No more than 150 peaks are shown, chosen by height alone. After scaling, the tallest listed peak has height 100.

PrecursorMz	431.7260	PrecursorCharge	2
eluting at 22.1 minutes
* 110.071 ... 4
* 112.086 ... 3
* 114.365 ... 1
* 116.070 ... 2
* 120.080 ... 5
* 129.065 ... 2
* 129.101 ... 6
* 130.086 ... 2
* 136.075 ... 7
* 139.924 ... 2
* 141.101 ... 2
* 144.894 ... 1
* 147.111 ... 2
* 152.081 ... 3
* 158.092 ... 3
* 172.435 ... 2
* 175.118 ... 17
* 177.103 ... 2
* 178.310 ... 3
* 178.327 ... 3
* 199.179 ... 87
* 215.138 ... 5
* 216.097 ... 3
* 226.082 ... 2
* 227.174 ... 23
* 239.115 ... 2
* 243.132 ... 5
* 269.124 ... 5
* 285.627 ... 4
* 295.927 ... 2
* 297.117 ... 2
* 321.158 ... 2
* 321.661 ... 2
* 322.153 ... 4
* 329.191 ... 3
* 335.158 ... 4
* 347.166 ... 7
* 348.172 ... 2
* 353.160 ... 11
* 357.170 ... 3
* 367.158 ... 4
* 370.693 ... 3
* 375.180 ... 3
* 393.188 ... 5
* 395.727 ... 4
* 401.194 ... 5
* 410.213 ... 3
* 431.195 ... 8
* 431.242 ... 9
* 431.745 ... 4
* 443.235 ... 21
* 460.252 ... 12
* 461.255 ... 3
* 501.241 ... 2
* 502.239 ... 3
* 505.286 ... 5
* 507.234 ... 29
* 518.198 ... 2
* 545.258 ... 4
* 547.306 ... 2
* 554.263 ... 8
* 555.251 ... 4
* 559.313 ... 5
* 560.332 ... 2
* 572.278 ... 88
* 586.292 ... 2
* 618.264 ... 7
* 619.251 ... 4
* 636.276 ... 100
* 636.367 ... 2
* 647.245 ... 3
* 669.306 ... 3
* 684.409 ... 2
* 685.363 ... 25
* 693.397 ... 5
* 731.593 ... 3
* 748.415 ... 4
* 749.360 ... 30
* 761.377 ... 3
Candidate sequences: {"LLENAM[Oxidation]R": "75%", "ILENAM[Oxidation]R": "20%"}
The I/L forms fit the peaks equally well.
Precursor neutral mass: 861.437 Da
Fragment matches, assuming the first: 175.118: y1 +R | 322.153: y2 +M[Oxidation] | 393.188: y3 +A | 507.234: y4 +N | 636.276: y5 +E | 749.360: y6 +L | 375.180: y6^2+ | 227.174: b2 +LL | 158.092: y1-NH3 | 329.191: y3-CH4SO | 443.235: y4-CH4SO | 572.278: y5-CH4SO | 618.264: y5-H2O | 619.251: y5-NH3 | 685.363: y6-CH4SO | 199.179: a2 | 215.138: int. LE-CO | 243.132: int. LE | 112.086: R-NH3 immonium

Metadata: Organisms in this study: Yarrowia lipolytica and Rhodotorula toruloides. Enzymatic digestion was performed using trypsin. Fragmentation type: HCD.